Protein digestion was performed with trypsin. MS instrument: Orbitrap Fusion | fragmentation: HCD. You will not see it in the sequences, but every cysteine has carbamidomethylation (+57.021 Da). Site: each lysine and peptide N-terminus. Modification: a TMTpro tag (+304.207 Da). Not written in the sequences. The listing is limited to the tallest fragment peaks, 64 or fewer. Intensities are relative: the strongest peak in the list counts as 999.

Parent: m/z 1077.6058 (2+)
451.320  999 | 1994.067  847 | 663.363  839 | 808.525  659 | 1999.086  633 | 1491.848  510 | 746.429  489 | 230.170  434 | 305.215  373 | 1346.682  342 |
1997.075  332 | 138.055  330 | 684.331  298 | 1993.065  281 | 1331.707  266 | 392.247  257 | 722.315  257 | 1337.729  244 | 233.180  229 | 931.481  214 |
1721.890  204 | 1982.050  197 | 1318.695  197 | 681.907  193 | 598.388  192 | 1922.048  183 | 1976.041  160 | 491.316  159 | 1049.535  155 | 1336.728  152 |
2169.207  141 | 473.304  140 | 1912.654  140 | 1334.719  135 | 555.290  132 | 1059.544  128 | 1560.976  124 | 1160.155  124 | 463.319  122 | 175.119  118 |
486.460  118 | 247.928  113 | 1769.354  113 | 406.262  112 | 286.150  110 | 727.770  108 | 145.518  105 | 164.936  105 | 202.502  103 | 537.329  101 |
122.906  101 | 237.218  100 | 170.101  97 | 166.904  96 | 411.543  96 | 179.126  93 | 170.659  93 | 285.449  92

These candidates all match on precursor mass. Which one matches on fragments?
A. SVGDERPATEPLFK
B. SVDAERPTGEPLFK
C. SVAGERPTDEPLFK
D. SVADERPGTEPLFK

A; SVGDERPATEPLFK. Count of matched b and y ions: 10 for A, 6 for B, 6 for C and 6 for D.

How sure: 99%
Fragment ions:
- 305.22: tag ion
- 392.25: b1
- 451.32: y1
- 463.32: a2
- 473.30: b2-H2O
- 491.32: b2
- 598.39: y2
- 663.36: b4
- 681.91: y9++
- 746.43: y10++
- 808.53: y4
- 931.48: b6-NH3
- 1318.70: a10
- 1346.68: b10
- 1491.85: y10